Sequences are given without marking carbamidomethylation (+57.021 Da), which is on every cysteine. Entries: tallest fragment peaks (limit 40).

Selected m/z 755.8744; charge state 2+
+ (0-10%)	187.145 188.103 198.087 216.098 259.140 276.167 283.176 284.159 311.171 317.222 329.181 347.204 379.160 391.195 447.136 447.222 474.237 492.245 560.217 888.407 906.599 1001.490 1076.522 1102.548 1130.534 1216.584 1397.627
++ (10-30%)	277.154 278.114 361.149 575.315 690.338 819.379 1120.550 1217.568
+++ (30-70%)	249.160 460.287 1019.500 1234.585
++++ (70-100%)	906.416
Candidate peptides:
#1 LYNTLSEDDLATR	99%
Theoretical neutral mass: 1509.7311 Da
Mass error: +2.1 ppm
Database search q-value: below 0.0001
Protein: Dynein heavy chain (LMXM_23_1310, E9AWF1)
Species: Leishmania mexicana
Measured neutral mass: 1509.734 Da
What each peak is:
906.416  y8
249.160  a2
460.287  y4
1019.500  y9
1234.585  y11
575.315  y5
1120.550  y10
277.154  b2
690.338  y6
819.379  y7
361.149  int(YNT-H2O)
278.114  int(YN)
1217.568  b11-H2O
198.087  int(NT-H2O)
216.098  int(NT)
474.237  b4-H2O
347.204  y3
888.407  y8-H2O
311.171  int(NTL-H2O)
1216.584  y11-H2O
379.160  int(YNT)
447.136  int(SEDD)
276.167  y2
188.103  int(NT-CO)
329.181  int(NTL)
492.245  b4
1001.490  y9-H2O
391.195  b3
1102.548  y10-H2O
259.140  b2-H2O

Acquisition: The origin of the sample is Leishmania mexicana MHOM/GT/2001/U1103. Peptides were generated by digestion with trypsin. These are HCD spectra acquired on Q Exactive.